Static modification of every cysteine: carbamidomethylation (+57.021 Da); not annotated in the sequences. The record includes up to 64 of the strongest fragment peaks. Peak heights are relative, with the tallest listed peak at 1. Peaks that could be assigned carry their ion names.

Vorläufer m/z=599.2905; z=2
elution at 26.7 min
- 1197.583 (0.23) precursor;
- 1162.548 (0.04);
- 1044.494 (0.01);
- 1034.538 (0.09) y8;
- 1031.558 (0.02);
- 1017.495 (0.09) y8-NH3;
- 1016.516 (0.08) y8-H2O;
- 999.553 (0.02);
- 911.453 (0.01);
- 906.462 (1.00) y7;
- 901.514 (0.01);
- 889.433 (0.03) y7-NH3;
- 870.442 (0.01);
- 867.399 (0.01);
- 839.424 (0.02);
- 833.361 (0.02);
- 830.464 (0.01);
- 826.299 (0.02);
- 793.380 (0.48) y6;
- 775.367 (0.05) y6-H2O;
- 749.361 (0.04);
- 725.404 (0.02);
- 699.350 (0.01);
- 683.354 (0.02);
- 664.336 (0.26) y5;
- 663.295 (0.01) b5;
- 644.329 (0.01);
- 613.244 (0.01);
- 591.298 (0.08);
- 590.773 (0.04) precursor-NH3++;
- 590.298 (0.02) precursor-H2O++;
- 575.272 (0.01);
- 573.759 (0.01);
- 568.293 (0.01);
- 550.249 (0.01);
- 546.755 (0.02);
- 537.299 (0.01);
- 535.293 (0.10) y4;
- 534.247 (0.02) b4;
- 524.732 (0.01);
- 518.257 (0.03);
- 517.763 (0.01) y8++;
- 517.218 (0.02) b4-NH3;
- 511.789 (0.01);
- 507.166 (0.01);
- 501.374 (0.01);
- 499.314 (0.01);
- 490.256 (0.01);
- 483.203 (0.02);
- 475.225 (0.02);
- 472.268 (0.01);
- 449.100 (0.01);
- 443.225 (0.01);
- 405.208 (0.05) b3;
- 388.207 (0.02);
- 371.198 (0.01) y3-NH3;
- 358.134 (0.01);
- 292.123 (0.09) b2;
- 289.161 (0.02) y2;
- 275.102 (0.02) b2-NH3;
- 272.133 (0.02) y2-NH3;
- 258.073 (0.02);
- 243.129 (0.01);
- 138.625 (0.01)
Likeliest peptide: YQLEEFVNR (0.99)
Chemical formula: C54H80N14O17 | Error: -13.5 ppm | Organism: Periconia digitata | Observed mass: 1196.566 Da | Stretches of unproven order: F6-V7, N8-R9

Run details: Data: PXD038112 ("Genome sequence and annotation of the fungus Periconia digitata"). Species: Periconia digitata. Conditions of this sample: strain: Y3 (CNCM I-4278); material: mycelium. Protein cleavage by trypsin. Which instrument? timsTOF Pro.